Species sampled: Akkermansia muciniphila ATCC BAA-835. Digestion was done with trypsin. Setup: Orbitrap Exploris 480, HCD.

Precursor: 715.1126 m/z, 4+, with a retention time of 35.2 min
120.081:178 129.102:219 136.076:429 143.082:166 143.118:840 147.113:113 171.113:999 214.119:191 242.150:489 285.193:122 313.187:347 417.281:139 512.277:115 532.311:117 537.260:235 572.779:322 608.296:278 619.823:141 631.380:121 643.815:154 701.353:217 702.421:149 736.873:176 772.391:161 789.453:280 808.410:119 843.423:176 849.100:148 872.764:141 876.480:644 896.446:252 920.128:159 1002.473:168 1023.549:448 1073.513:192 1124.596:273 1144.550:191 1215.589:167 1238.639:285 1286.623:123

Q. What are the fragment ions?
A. Imm-F = 120.08, y1-H2O = 129.10, Imm-Y = 136.08, int. AA = 143.08, a2 = 143.12, y1 = 147.11, b2 = 171.11, int. AAA = 214.12, b3 = 242.15, a4 = 285.19, b4 = 313.19, y4 = 417.28, y10 2+ = 512.28, y5 = 532.31, y12 2+ = 619.82, y6 = 631.38, y13 2+ = 701.35, y7 = 702.42, y14 2+ = 736.87, y15 2+ = 772.39, y8 = 789.45, y17 2+ = 843.42, y26 3+ = 872.76, y9 = 876.48, y27 3+ = 896.45, y28 3+ = 920.13, y10 = 1023.55, y11 = 1124.60, y12 = 1238.64

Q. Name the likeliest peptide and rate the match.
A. VAAAVETSDKEAAAAAYNTFSSAVDKAAK
Probability correct: 0.99
Alternative assignments: n/a

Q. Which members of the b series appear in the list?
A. b2, b3 and b4.